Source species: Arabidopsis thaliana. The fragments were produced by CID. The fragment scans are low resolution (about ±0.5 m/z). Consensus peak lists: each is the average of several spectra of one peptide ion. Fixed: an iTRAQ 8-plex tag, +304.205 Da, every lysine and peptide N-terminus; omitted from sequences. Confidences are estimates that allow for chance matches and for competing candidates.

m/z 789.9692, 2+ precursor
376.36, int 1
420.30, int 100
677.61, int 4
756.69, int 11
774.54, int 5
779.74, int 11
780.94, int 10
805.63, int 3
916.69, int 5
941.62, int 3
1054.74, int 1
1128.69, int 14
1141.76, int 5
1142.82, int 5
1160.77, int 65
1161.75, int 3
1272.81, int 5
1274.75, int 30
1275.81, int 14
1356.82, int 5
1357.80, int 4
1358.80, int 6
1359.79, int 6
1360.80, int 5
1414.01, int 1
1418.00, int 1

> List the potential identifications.
DPEQGALLK - confident, 98%

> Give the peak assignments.
y(3) (677.61), y(5) (805.63), b(1) (420.30), b(4) (774.54), b(8) (1128.69), y(6)-NH3 (916.69), y(8)-H2O (1141.76), y(8)-NH3 (1142.82)